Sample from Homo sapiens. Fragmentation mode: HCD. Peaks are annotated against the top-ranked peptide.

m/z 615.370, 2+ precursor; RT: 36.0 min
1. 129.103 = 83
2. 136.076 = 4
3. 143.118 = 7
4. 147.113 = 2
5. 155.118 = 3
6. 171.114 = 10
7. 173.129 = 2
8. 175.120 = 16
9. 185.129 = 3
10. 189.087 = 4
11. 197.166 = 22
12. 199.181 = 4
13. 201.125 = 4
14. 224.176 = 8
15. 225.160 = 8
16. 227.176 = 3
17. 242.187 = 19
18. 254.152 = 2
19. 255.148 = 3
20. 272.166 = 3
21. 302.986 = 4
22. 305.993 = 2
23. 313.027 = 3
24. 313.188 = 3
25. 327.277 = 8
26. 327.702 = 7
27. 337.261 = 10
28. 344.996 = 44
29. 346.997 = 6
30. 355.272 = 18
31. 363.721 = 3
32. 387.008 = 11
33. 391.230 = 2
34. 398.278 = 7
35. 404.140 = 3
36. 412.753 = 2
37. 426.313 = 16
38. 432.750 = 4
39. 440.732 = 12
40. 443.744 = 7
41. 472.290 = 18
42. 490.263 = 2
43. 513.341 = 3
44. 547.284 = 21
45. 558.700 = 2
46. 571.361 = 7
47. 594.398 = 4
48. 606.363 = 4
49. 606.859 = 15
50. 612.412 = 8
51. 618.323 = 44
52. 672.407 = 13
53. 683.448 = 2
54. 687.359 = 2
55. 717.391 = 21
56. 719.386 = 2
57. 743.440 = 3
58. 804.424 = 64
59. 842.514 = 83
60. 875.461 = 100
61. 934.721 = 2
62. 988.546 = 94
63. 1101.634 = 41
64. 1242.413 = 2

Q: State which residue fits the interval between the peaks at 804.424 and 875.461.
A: The observed gap, 71.037, agrees with the residue mass of alanine (A), 71.037.

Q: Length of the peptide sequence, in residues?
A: The peptide has 12 residues.

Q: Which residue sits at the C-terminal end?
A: The residue is arginine (R).

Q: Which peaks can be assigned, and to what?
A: 175.120 is y1, 490.263 is y4, 547.284 is y5, 618.323 is y6, 717.391 is y7, 804.424 is y8, 875.461 is y9, 988.546 is y10, 1101.634 is y11, 242.187 is b2, 355.272 is b3, 426.313 is b4, 513.341 is b5, 612.412 is b6, 683.448 is b7, 224.176 is b2-H2O, 225.160 is b2-NH3, 337.261 is b3-H2O, 594.398 is b6-H2O, 327.277 is a3, 606.363 is p-H2O++, 606.859 is p-NH3++, 143.118 is int(VA-CO), 171.114 is int(VA), 185.129 is int(IA), 199.181 is int(LI-CO), 227.176 is int(LI)

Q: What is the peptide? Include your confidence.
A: KLIASVAGSVER 90%

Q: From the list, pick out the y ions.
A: y1, y4, y5, y6, y7, y8, y9, y10 and y11.

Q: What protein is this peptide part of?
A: Exosome complex component RRP4 (EXOSC2, Q13868), residues 51 to 62.